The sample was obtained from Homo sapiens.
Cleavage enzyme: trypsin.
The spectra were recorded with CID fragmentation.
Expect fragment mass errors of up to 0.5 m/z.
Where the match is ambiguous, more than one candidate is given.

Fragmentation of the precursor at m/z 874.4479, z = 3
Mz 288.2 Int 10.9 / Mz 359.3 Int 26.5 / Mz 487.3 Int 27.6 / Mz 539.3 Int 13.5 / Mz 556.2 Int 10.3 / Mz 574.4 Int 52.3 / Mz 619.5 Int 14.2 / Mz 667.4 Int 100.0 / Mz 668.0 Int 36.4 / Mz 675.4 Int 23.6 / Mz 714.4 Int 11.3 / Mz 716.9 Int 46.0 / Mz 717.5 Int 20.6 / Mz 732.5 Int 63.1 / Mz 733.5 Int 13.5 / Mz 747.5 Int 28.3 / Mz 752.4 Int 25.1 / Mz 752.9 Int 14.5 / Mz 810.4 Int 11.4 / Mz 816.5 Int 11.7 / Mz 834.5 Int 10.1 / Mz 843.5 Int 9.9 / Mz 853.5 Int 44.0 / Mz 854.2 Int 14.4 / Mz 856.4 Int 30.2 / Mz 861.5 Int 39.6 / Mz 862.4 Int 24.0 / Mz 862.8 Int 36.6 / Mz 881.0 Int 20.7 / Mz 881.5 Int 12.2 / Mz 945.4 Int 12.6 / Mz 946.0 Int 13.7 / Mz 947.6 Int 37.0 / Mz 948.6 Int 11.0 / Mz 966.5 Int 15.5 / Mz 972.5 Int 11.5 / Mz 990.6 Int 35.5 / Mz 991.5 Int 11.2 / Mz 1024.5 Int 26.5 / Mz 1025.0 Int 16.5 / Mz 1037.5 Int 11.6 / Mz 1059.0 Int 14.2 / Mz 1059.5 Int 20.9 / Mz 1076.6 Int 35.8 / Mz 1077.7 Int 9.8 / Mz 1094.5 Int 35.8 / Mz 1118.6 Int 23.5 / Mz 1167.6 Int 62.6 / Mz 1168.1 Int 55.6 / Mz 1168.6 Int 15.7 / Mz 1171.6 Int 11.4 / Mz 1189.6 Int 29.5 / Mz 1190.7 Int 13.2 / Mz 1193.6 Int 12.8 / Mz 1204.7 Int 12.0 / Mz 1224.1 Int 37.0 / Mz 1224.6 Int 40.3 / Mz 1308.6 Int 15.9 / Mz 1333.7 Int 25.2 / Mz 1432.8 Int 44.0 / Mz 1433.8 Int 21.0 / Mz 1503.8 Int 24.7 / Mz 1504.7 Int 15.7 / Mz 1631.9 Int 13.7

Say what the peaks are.
288.2 (y2 +LR); 359.3 (y3 +A); 487.3 (y4 +Q); 574.4 (y5 +S); 675.4 (y6 +T); 732.5 (y7 +G); 861.5 (y8 +E); 990.6 (y9 +E); 1118.6 (y10 +Q); 1189.6 (y11 +A); 619.5 (b3 +[TMTpro]-SQV); 747.5 (b4 +Q); 834.5 (b5 +S); 947.6 (b6 +L); 1076.6 (b7 +E); 1204.7 (b8 +Q); 1333.7 (b9 +E); 667.4 (b9^2); 1432.8 (b10 +V); 716.9 (b10^2); 1503.8 (b11 +A); 752.4 (b11^2); 1631.9 (b12 +Q); 881.0 (b13^2 +E); 945.4 (b14^2 +E); 1024.5 (b16^2 +GT); 1167.6 (b19^2 +SQA); 1224.6 (b20^2 +L); 714.4 (y7-H2O); 843.5 (y8-H2O); 972.5 (y9-H2O); 1171.6 (y11-H2O); 1059.0 (b17-H2O^2); 816.5 (b5-H2O or b12^2); 733.5 (y7 13C); 862.4 (y8 13C); 948.6 (b6 13C); 991.5 (y9 13C); 1077.7 (b7 13C); 1190.7 (y11 13C); 1433.8 (b10 13C); 1504.7 (b11 13C)

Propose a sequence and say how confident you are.
* [TMTpro]-SQVQSLEQEVAQEEGTSQALR - firm, 99%